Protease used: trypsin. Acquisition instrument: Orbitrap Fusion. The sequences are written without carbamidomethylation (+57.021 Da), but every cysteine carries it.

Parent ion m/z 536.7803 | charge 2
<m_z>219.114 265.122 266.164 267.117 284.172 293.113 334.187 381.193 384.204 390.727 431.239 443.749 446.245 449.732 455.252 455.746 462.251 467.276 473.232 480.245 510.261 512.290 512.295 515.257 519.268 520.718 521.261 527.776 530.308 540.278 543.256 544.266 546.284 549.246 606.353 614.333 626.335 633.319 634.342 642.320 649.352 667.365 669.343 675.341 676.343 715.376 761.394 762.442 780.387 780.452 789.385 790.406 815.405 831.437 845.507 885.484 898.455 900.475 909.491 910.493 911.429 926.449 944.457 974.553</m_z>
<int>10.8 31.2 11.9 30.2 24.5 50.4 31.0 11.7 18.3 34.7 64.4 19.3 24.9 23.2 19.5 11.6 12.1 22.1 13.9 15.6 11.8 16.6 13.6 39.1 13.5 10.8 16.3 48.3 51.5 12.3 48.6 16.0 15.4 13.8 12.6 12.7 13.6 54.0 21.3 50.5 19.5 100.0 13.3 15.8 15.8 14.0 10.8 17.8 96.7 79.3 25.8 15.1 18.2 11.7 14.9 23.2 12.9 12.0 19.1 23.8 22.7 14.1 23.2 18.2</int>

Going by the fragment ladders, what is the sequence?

Given a precursor m/z of 536.7803 and a charge of 2+, the neutral mass equals 1071.546 Da.

Take water plus a proton (19.018) as the start and read the y series from the C-terminus:
y2 284.172: +265.154 = possibly H + K
y3 431.239: +147.067 = F
y4 530.308: +99.069 = V
y5 667.365: +137.057 = H
y6 780.452: +113.087 = L/I
y7 909.491: +129.039 = E
Delta mass, final y ion to intact peptide (MH+): 163.06 = Y

For the b series, read from the N-terminus and start from a proton (1.007):
b2 293.113: +292.106 = possibly E + Y
b4 543.256: +250.143 = possibly H + L/I
b5 642.320: +99.064 = V
b6 789.385: +147.065 = F
b7 926.449: +137.064 = H
Final b -> MH+ less water: 128.09 = K

The spectrum matches YELHVFHK, whose calculated mass is 1071.550 Da. The masses do not tell L from I, so that choice is not read from the ladders.

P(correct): 99%
Labelled peaks:
| m/z | ion |
|---|---|
| 284.172 | y2 |
| 293.113 | b2 |
| 334.187 | y5^2+ |
| 384.204 | int HVF |
| 390.727 | y6^2+ |
| 431.239 | y3 |
| 446.245 | y7-H2O^2+ |
| 455.252 | y7^2+ |
| 512.295 | y4-H2O |
| 515.257 | a4 |
| 521.261 | int HVFH |
| 527.776 | prec-H2O^2+ |
| 530.308 | y4 |
| 543.256 | b4 |
| 642.320 | b5 |
| 667.365 | y5 |
| 761.394 | a6 |
| 780.452 | y6 |
| 789.385 | b6 |
| 898.455 | a7 |
| 909.491 | y7 |
| 926.449 | b7 |